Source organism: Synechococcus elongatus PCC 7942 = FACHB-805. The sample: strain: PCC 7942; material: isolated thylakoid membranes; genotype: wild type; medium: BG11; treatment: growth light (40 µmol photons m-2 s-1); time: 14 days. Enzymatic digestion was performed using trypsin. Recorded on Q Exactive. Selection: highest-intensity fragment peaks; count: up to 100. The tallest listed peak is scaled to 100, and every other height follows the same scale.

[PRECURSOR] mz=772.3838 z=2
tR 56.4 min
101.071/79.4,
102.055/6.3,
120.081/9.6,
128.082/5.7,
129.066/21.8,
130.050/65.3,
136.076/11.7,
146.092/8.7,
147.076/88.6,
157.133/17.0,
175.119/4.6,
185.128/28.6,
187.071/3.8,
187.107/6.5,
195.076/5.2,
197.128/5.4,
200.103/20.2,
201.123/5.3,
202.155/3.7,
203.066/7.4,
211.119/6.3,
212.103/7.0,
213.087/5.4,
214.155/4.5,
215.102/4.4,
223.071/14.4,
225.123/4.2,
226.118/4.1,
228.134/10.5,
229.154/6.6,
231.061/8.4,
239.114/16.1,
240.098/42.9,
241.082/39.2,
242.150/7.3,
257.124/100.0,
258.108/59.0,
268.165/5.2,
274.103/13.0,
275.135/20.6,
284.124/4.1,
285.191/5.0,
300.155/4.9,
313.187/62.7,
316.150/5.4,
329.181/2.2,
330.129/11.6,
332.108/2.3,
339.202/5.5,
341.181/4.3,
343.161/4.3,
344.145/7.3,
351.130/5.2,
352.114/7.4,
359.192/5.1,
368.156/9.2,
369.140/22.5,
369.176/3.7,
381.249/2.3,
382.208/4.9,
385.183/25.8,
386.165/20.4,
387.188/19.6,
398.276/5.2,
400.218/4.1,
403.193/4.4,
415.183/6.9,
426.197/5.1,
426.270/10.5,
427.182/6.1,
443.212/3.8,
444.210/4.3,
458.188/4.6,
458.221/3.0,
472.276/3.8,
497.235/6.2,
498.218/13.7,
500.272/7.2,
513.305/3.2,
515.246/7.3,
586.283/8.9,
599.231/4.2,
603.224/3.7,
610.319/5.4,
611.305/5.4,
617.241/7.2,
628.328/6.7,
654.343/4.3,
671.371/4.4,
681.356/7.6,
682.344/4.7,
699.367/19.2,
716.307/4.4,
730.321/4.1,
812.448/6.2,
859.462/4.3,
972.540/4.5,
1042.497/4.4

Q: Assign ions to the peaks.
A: y2-H2O 257.12, y1 147.08, immonium Q 101.07, y1-NH3 130.05, b3 313.19, y2-NH3 258.11, b2 185.13, y3-H2O 385.18, y1-H2O 129.07, y2 275.14, y3-NH3 386.17, int LSDA 387.19, b7 699.37, a2 157.13, int SDA 274.10, int DDV 330.13, b4 426.27, b7-H2O 681.36, int IDD 344.15, int DAID 415.18, b6 628.33, b8 812.45, int LSD 316.15, b6-H2O 610.32, b6-NH3 611.31, a4 398.28, a3 285.19, int DAI 300.16, b7-NH3 682.34, int DDVQ 458.19, y3 403.19, b10 1042.50, a7 671.37, int DVQ 343.16, int QLSD 444.21, int AQLS 400.22, int IDDV 443.21, b5 513.31, int QLS 329.18

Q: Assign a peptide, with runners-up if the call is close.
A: IAQLSDAIDDVQQQ (prob. 0.99)

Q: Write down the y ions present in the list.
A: y1, y2 and y3.

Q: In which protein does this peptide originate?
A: Gas vesicle protein (Synpcc7942_1253, Q31NT6), residues 66 to 79.

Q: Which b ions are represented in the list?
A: b2, b3, b4, b5, b6, b7, b8 and b10.